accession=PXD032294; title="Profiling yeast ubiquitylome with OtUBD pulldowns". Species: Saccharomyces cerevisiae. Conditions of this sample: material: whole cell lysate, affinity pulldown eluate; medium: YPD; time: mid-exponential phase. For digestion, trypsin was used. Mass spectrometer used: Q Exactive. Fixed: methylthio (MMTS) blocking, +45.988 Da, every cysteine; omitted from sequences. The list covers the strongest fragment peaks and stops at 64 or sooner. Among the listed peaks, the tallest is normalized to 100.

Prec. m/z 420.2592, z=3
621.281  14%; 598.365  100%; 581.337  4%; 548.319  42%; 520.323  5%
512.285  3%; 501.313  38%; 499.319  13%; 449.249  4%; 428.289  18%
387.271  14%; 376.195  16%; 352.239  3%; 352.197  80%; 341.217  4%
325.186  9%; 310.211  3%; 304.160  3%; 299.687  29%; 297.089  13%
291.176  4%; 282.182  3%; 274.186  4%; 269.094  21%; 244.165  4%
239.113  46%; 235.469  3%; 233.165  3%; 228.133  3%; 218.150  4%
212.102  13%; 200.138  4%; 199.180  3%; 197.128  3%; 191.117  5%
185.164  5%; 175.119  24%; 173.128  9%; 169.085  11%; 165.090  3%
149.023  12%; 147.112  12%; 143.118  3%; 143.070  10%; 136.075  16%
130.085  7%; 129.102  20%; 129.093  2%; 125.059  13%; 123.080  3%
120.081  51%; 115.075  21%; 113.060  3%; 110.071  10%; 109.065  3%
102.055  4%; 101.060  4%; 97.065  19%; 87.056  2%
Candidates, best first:
#1 THIPVLPNIVR 0.99
PTMs: none | Formula: C58H99N17O14 | Calculated monoisotopic mass: 1257.7557 Da | Precursor mass error: +0.0 ppm | Bond coverage: 9 of 10 | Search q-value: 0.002 | Observed mass: 1257.756 Da | Termini: one end was not made by the enzyme | Order not fixed by the main ion series: T1-H2
Assignments: 175.119 y1+, 274.186 y2+, 387.271 y3+, 501.313 y4+, 598.365 y5+, 299.687 y5++, 239.113 b2+, 352.197 b3+, 449.249 b4+, 548.319 b5+, 581.337 y5-NH3+, 291.176 y5-NH3++, 520.323 a5+, 197.128 int. PV, 200.138 int. NI-CO, 212.102 int. PN, 228.133 int. NI, 310.211 int. IPV, 325.186 int. LPN, 87.056 imm(N), 110.071 imm(H)